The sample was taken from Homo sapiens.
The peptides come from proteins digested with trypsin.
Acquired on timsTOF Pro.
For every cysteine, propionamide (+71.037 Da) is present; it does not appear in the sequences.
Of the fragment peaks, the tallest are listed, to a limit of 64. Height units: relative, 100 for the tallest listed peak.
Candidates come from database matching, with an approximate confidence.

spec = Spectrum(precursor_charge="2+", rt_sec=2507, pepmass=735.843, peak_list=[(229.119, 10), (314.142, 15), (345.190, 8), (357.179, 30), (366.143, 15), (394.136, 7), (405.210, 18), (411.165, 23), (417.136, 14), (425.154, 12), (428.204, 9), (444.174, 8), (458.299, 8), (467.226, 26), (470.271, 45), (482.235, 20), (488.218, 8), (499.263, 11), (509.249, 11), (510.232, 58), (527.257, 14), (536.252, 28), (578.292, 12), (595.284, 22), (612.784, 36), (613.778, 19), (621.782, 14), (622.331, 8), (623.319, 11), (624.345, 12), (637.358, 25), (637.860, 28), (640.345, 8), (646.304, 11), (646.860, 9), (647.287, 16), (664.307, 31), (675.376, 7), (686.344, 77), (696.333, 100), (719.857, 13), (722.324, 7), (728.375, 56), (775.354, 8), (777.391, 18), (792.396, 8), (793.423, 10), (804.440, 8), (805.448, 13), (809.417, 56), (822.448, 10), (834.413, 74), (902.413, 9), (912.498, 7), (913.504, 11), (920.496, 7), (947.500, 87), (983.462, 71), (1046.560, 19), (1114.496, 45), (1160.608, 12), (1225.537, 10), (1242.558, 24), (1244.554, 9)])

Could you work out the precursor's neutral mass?
1469.671 Da; that is (m/z − 1.00728) times 2.

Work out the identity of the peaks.
229.119 b2 | 357.179 b3 | 405.210 y6 2+ | 467.226 y3 | 488.218 b4 | 595.284 y4 | 612.784 y9-H2O 2+ | 621.782 y9 2+ | 696.333 y5 | 775.354 b6 | 792.396 y6-NH3 | 809.417 y6 | 983.462 y7 | 1114.496 y8 | 1225.537 y9-NH3 | 1242.558 y9

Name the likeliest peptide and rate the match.
* VEQMCITQYER (prob. 99%)

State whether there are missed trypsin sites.
Zero.

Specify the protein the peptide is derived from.
Major prion protein (PRNP, P04156), residues 210 to 220.

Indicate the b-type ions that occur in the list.
b2, b3, b4 and b6.

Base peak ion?
The peak at m/z 696.333 comes from y5, that is, the last 5 residues (TQYER), charge 1+.